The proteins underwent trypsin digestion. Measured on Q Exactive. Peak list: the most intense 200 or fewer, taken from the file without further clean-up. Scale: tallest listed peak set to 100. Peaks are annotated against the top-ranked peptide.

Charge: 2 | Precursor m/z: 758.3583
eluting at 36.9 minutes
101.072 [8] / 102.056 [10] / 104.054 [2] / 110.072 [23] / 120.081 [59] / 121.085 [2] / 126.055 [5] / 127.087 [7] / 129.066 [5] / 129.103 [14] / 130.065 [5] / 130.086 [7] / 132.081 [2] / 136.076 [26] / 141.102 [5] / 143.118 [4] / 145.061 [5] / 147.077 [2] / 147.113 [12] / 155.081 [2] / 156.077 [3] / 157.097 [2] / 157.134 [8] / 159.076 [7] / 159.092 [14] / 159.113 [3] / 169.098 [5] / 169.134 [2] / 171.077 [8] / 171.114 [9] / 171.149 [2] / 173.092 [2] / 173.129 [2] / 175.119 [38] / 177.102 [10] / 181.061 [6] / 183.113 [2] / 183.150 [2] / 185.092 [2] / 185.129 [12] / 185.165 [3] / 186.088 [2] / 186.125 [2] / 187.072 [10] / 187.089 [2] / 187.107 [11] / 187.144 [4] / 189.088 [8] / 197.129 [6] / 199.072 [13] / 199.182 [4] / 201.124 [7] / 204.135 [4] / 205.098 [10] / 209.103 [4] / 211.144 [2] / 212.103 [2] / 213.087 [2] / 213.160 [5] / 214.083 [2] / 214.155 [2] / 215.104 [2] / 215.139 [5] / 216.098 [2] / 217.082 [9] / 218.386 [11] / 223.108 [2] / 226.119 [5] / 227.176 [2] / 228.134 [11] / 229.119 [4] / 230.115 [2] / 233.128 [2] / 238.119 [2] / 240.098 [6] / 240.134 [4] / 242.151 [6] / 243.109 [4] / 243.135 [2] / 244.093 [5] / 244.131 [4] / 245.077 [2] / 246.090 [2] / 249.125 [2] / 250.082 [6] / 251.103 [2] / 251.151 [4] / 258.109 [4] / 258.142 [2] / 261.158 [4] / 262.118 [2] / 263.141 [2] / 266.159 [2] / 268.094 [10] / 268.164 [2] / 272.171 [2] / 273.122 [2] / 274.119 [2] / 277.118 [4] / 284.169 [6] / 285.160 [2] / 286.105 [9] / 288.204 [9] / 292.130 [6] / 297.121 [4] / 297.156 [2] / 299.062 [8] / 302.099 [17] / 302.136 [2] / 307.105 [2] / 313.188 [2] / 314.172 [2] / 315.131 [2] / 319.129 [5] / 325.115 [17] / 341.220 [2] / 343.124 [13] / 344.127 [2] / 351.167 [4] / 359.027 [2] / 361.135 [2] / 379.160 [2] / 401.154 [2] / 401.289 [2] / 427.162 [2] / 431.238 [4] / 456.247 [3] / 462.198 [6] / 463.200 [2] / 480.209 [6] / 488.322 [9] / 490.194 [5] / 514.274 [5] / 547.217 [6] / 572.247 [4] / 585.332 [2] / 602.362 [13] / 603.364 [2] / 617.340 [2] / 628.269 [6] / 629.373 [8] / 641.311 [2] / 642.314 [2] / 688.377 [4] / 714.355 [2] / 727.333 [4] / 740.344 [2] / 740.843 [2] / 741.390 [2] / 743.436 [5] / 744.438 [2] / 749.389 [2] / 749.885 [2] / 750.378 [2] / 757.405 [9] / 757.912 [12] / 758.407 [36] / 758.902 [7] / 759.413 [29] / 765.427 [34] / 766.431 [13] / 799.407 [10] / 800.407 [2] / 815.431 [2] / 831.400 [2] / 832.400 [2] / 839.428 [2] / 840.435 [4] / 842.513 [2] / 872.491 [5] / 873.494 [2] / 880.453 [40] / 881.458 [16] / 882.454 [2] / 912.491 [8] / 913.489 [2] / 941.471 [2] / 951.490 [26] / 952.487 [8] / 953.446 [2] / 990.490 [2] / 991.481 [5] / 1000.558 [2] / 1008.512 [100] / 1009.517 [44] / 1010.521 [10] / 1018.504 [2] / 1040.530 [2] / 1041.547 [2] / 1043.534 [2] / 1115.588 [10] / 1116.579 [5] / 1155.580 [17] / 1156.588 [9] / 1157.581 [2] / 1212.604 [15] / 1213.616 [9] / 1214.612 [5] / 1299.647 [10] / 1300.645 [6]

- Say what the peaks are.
  175.12,y1+
288.20,y2+
401.29,y3+
488.32,y4+
602.36,y5+
765.43,y6+
880.45,y7+
951.49,y8+
1008.51,y9+
1155.58,y10+
1212.60,y11+
1299.65,y12+
217.08,b2+
361.14,b4+
585.33,y5-NH3+
991.48,y9-NH3+
641.31,y12-H2O++
199.07,b2-H2O+
286.11,b3-H2O+
343.12,b4-H2O+
490.19,b5-H2O+
547.22,b6-H2O+
102.06,a1+
189.09,a2+
101.07,internal GA-CO
129.07,internal GA
145.06,internal SG
173.13,internal SL-CO
177.10,internal GF-CO
183.11,internal SL-H2O
199.18,internal LI-CO
201.12,internal SL
205.10,internal GF
227.18,internal LI
244.09,internal GAD
262.12,internal GFG
274.12,internal SGF-H2O
292.13,internal SGF
379.16,internal SSGF
120.08,immonium F
136.08,immonium Y
121.09,immonium F iso1
344.13,b4-H2O+ iso1
603.36,y5+ iso1
766.43,y6+ iso1
881.46,y7+ iso1
882.45,y7+ iso2
952.49,y8+ iso1
1009.52,y9+ iso1
1010.52,y9+ iso2
1156.59,y10+ iso1
1213.62,y11+ iso1
1214.61,y11+ iso2
1300.65,y12+ iso1

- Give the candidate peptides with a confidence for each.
  ESSGFGADYNSLIR
Estimated probability: 99%
Likely also present: DADVDGALAASVFHK/2 at m/z 758.38, with y1+ 147.11, b2+ 187.07, b3+ 302.10, y3+ 431.24, y5+ 617.34, y6+ 688.38, y7+ 759.41, y10+ 1000.56, y11+ 1115.59